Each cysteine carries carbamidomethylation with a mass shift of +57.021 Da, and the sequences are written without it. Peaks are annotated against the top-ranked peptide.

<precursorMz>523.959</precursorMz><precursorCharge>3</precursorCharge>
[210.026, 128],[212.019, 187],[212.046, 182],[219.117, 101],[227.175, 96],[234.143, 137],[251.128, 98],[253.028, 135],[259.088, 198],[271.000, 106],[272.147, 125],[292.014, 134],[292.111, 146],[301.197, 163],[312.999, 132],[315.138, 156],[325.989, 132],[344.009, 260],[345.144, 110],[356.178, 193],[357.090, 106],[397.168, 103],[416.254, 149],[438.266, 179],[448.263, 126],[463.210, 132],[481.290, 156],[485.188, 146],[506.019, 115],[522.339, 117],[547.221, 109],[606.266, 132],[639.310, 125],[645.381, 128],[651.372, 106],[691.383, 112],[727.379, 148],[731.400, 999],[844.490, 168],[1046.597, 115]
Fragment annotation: 731.400 y6, 844.490 y7, 416.254 y3, 691.383 y12-H2O 2+
Peptide: GIQLDQAISDIIQR - about even
Observed mass: 1568.855 Da

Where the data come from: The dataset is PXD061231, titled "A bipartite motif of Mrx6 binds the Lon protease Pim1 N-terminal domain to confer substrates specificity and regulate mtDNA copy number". The sample was obtained from Saccharomyces cerevisiae. Recorded for this sample: material: mitochondria. Enzyme used for proteolysis: trypsin. Instrument of acquisition: impact II. These are deconvoluted peaks, so an ion of higher charge, the precursor included, can appear at its 1+ m/z.